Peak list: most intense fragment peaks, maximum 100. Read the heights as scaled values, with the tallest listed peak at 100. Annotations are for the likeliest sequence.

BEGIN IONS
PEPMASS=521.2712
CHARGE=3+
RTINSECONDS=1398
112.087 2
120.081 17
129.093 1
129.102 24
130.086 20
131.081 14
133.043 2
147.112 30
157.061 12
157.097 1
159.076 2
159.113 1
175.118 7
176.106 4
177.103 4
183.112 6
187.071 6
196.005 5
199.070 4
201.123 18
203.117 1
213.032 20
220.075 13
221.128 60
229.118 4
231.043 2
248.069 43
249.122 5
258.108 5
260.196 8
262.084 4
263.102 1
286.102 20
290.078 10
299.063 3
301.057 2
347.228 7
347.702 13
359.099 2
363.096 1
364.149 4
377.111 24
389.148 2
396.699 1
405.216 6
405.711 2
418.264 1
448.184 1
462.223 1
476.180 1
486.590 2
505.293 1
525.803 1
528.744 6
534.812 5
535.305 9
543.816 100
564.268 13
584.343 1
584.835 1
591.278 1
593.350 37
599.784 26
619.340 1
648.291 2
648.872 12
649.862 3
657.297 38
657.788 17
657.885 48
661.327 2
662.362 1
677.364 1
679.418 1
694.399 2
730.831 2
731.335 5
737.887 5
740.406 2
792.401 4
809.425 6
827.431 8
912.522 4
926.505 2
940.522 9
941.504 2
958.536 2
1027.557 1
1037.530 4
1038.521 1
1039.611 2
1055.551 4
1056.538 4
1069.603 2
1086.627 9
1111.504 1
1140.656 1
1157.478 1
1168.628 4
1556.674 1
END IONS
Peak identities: 112.087 is imm R-NH3, 129.102 is y1-H2O, 130.086 is y1-NH3, 131.081 is int. SA-CO, 133.043 is imm C(cam), 147.112 is y1, 159.076 is int. SA, 201.123 is y4-NH3++, 220.075 is a2, 229.118 is int. EV, 248.069 is b2, 260.196 is y2, 262.084 is int. C[+57.0215]E-CO, 290.078 is int. C[+57.0215]E, 347.228 is y3, 359.099 is b3-H2O, 377.111 is b3, 389.148 is int. C[+57.0215]EV, 418.264 is y4, 448.184 is a4, 476.180 is b4, 505.293 is y5, 534.812 is y10-H2O++, 535.305 is y10-NH3++, 543.816 is y10++, 584.343 is y11-H2O++, 584.835 is y11-NH3++, 593.350 is y11++, 599.784 is b11-NH3++, 619.340 is y6, 648.872 is y12-H2O++, 737.887 is y13++, 1069.603 is y10-NH3, 1086.627 is y10
Best hit: SC[+57.0215]EVPTRLNSASLK
Confidence in the match: very strong
Next best: nothing close
PTMs: carbamidomethylation on C2
Precursor error: -0.8 ppm
Observed mass: 1560.792 Da
Residues the ladder does not order: P5-L8

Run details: The sample analysed here came from Homo sapiens. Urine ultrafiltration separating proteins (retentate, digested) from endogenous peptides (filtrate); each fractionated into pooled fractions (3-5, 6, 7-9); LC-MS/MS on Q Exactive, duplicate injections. The experiment used HCD for fragmentation.